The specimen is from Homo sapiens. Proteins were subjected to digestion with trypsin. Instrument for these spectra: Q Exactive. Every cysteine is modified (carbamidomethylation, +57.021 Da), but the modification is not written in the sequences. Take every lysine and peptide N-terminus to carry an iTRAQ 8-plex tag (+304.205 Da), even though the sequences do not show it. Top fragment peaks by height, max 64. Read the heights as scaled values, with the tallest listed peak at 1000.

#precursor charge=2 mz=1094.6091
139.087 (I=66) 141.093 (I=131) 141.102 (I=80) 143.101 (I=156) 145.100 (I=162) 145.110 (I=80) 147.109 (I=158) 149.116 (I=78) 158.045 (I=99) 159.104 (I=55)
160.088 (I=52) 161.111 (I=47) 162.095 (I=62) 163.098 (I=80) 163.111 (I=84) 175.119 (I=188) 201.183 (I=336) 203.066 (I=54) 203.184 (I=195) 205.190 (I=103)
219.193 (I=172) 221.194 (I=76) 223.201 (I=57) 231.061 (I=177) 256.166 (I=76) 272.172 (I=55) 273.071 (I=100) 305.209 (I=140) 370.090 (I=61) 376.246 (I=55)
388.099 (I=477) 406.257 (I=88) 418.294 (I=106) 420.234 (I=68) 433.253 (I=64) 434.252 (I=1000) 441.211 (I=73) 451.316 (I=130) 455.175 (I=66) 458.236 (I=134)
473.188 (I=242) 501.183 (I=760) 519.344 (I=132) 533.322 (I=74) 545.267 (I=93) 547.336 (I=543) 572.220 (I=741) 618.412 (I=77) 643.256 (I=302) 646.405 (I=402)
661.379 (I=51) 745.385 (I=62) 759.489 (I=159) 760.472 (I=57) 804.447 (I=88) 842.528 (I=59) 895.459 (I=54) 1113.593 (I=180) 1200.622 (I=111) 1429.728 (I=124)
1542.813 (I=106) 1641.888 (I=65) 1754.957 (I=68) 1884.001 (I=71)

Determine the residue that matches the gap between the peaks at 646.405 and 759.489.
The observed gap, 113.084, agrees with the residue mass of leucine or isoleucine (L/I), 113.084.

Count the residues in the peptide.
18 residues long.

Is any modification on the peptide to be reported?
Negative.

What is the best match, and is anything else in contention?
1. EIVLTQSPGTLSLSPGER (near certain)

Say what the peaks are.
| m/z | ion |
|---|---|
| 175.119 | y1 +R |
| 458.236 | y4 +PGE |
| 545.267 | y5 +S |
| 745.385 | y7 +SL |
| 1113.593 | y11 |
| 1200.622 | y12 +S |
| 1429.728 | y14 +TQ |
| 1542.813 | y15 +L |
| 1641.888 | y16 +V |
| 1754.957 | y17 +I |
| 434.252 | b1 +E |
| 547.336 | b2 +I |
| 646.405 | b3 +V |
| 759.489 | b4 +L |
| 441.211 | y4-NH3 |
| 842.528 | b5-H2O |
| 406.257 | a1 |
| 519.344 | a2 |
| 618.412 | a3 |

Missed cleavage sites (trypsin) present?
No site was missed.

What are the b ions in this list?
b1, b2, b3 and b4.

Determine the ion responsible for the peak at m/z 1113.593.
The signal at m/z 1113.593 is annotated y11: the last 11 residues (PGTLSLSPGER), charge 1+.

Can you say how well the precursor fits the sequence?
The expected m/z is 1094.6100, making the error -0.8 ppm.